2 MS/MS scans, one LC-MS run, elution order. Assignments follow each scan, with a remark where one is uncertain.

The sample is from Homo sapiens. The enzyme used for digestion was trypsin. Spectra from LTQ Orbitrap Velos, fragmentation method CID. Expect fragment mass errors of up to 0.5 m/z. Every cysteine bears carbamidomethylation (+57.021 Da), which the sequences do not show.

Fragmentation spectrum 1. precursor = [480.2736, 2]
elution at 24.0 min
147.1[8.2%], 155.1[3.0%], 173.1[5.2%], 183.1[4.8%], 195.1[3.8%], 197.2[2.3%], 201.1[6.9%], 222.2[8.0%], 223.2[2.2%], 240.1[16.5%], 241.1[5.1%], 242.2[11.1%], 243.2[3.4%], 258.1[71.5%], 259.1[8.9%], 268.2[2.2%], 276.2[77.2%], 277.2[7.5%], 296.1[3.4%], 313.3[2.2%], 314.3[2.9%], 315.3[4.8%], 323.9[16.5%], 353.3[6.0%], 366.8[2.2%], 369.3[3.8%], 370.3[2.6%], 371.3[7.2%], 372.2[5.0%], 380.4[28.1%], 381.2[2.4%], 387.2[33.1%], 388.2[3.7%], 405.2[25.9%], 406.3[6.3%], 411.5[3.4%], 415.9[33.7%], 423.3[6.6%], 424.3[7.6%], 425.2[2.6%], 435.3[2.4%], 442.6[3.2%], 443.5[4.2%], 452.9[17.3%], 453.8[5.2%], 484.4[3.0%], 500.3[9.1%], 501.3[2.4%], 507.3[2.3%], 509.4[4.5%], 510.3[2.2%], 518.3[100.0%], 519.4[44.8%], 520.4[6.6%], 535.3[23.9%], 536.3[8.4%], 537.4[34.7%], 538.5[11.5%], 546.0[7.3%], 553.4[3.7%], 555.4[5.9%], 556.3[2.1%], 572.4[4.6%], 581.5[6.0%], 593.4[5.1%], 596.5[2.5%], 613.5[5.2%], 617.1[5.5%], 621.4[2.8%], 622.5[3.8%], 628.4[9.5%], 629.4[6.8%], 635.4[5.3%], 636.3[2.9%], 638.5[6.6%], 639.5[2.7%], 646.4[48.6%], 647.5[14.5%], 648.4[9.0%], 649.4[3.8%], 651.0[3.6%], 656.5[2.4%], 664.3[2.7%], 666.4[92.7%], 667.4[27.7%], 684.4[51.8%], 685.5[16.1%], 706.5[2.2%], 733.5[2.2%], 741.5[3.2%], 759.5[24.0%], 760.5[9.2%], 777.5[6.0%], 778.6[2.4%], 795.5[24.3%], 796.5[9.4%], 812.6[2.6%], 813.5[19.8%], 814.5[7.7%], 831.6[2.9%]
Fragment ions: {"147.1": "y1 +K", "276.2": "y2 +E", "405.2": "y3 +E", "518.3": "y4 +L", "646.4": "y5 +K", "323.9": "y5^2+", "759.5": "y6 +L", "380.4": "y6^2+", "415.9": "y7^2+ +A", "201.1": "b2 +EA", "314.3": "b3 +L", "555.4": "b5 +KL", "684.4": "b6 +E", "813.5": "b7 +E", "387.2": "y3-H2O", "500.3": "y4-H2O", "628.4": "y5-H2O", "741.5": "y6-H2O", "183.1": "b2-H2O", "296.1": "b3-H2O", "424.3": "b4-H2O", "537.4": "b5-H2O", "666.4": "b6-H2O", "795.5": "b7-H2O", "173.1": "a2", "406.3": "y3 isotope", "519.4": "y4 isotope", "538.5": "b5-H2O isotope", "556.3": "b5 isotope", "647.5": "y5 isotope", "685.5": "b6 isotope", "760.5": "y6 isotope", "814.5": "b7 isotope"}
Leading candidate: EALKLEEK
Confidence in the match: 98%
Chemical formula: C42H74N10O15
Cleavages seen: 7 of 7

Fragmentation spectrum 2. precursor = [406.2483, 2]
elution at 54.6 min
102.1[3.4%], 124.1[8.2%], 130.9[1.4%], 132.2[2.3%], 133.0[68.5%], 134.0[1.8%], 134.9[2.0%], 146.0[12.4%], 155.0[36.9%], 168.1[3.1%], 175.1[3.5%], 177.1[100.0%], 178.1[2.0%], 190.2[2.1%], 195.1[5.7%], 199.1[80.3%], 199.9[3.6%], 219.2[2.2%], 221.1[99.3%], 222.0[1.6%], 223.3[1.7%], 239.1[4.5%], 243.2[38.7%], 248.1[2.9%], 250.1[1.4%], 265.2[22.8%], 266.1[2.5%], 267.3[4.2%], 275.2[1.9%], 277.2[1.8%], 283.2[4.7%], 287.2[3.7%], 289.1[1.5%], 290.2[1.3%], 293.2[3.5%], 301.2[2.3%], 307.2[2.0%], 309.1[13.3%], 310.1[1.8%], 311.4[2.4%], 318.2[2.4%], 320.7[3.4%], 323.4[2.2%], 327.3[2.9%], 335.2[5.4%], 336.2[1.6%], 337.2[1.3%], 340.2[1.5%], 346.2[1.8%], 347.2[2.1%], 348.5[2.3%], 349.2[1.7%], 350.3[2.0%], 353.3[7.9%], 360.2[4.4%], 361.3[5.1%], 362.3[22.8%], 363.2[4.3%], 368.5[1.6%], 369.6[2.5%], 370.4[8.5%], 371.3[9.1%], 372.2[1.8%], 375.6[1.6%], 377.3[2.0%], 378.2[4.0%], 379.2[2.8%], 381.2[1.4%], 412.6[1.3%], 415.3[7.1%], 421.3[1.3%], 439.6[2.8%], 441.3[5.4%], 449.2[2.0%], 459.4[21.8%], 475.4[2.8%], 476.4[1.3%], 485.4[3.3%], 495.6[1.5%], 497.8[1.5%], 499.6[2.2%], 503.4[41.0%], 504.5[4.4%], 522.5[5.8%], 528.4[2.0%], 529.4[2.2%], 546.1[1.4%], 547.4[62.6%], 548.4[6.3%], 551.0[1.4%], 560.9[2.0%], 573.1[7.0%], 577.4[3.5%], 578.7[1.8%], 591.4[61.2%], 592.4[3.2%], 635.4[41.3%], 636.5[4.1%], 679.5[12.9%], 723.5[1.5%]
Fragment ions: -
Leading candidate: no reliable match